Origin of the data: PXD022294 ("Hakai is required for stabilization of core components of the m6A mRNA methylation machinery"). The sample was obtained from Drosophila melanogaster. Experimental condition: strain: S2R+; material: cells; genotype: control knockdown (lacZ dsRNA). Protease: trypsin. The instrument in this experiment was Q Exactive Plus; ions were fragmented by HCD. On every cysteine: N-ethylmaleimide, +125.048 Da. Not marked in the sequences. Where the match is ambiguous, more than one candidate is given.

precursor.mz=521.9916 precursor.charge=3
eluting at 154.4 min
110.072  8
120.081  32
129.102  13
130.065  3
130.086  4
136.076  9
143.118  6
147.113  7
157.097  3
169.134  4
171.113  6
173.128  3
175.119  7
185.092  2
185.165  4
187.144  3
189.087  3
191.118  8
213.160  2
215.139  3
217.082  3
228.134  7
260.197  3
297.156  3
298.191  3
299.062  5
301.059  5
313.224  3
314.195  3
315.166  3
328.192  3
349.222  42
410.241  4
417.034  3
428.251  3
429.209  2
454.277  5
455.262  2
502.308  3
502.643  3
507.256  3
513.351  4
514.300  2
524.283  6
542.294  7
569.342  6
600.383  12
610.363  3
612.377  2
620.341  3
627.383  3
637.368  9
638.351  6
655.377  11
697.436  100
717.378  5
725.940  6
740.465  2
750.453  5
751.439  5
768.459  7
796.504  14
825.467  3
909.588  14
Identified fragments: y1 +K at 147.113, y4 +IRP at 513.351, y5 +S at 600.383, y6 +P at 697.436, y6^2+ at 349.222, y7 +V at 796.504, y8 +L at 909.588, y11^2+ +NSI at 612.377, y14^2+ +GGI at 725.940, b2 +LG at 171.113, b3 +G at 228.134, b5 +IN at 455.262, b6 +S at 542.294, b7 +I at 655.377, b8 +L at 768.459, y1-H2O at 129.102, y1-NH3 at 130.086, b6-H2O at 524.283, b7-H2O at 637.368, b7-NH3 at 638.351, b8-H2O at 750.453, b8-NH3 at 751.439, a2 at 143.118, a6 at 514.300, a7 at 627.383, a8 at 740.465, internal-PS-CO at 157.097, internal-PS at 185.092, internal-LV-CO at 185.165, internal-LV at 213.160, internal-INS-H2O at 297.156, internal-INS at 315.166, internal-INSI at 428.251, internal-PSIR at 454.277
Candidates:
1. LGGINSILVPSIRPK: 0.99
Matched intensity: 69%
Backbone bonds with an ion: 12 of 14
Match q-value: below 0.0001
From protein: Protein argonaute-1 (AGO1, Q32KD4)
Residues: 695-709
Neutral mass: 1562.953 Da